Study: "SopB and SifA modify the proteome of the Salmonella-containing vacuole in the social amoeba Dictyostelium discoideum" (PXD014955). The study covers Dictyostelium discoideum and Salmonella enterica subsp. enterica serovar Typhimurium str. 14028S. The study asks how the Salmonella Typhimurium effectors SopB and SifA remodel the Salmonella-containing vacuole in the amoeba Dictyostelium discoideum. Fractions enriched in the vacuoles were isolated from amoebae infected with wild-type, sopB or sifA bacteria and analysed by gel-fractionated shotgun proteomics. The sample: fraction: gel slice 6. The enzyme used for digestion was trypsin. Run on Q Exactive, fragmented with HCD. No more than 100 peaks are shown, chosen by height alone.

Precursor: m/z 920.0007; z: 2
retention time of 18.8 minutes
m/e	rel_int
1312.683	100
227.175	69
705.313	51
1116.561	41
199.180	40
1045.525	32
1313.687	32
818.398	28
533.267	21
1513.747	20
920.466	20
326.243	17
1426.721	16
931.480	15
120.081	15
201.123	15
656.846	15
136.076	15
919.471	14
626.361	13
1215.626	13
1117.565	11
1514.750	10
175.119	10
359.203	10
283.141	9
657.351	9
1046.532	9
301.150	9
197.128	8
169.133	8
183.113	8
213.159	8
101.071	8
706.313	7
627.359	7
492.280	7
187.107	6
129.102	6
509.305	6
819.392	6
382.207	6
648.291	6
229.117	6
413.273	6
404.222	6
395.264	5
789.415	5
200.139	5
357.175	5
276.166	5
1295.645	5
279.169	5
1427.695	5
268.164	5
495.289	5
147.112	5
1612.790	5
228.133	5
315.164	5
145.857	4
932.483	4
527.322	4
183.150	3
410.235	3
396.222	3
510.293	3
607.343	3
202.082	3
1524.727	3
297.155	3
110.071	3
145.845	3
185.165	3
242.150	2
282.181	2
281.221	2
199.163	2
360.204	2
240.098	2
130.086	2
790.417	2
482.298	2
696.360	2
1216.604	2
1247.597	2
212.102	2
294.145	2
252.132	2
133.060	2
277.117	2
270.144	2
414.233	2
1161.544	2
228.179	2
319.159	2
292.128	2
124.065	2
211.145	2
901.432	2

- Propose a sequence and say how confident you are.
  IIVSNPVANLLGDEQTR
Conf.: secure, 99%
Also possible: -

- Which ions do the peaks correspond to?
  175.12: y1 +R, 276.17: y2 +T, 404.22: y3 +Q, 533.27: y4 +E, 648.29: y5 +D, 705.31: y6 +G, 818.40: y7 +L, 931.48: y8 +L, 1045.53: y9 +N, 1116.56: y10 +A, 1215.63: y11 +V, 1312.68: y12 +P, 656.85: y12²⁺, 1426.72: y13 +N, 1513.75: y14 +S, 227.18: b2 +II, 326.24: b3 +V, 413.27: b4 +S, 527.32: b5 +N, 1295.65: y12-NH3, 395.26: b4-H2O, 509.31: b5-H2O, 510.29: b5-NH3, 607.34: b6-NH3, 199.18: a2, 169.13: int. PV-CO, 185.17: int. IV-CO, 187.11: int. VS, 197.13: int. PV, 200.14: int. NL-CO, 202.08: int. SN, 212.10: int. NP, 213.16: int. IV, 228.13: int. NL, 268.16: int. PVA, 283.14: int. VSN-H2O, 301.15: int. VSN, 382.21: int. NPVA, 414.23: int. IVSN, 495.29: int. PVANL, 101.07: immonium Q, 228.18: b2 M+1, 657.35: y12²⁺ M+1, 706.31: y6 M+1, 932.48: y8 M+1, 1046.53: y9 M+1, 1117.57: y10 M+1, 1313.69: y12 M+1, 1514.75: y14 M+1

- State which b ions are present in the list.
  b2, b3, b4 and b5.

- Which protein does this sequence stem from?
  Isocitrate dehydrogenase [NADP] cytoplasmic (idhC, Q75JR3, Dictyostelium discoideum), residues 5 to 21.